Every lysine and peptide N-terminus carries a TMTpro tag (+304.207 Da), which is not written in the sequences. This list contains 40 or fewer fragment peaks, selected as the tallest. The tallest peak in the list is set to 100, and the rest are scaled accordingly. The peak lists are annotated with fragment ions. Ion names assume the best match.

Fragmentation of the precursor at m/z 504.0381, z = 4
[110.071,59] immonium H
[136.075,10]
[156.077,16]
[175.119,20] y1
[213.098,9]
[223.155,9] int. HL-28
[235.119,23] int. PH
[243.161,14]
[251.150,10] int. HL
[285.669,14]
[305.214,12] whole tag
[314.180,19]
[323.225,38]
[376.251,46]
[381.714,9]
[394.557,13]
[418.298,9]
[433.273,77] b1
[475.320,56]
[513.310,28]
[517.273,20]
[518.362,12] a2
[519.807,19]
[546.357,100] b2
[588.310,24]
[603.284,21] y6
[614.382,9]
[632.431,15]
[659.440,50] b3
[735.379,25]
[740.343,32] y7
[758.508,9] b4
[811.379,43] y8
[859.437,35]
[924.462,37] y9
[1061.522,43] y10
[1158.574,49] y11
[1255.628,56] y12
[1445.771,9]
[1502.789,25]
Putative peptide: QLIVPPHLAHGENGAR - near certain
PTMs: only the fixed ones | Formula: C83[13C]7H146N26[15N]2O24 | Calculated monoisotopic mass: 2012.1240 Da | Precursor mass error: -0.4 ppm | Cleavages seen: 11 of 15 | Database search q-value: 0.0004 | From protein: Peptidyl-prolyl cis-trans isomerase FKBP10 (Fkbp10, Q61576) | Position in protein: 452-467 | Organism: Mus musculus

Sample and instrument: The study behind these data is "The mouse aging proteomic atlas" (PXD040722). The sample originates from Mus musculus. Peptides were generated by digestion with trypsin. Analysis was carried out on Orbitrap Fusion Lumos.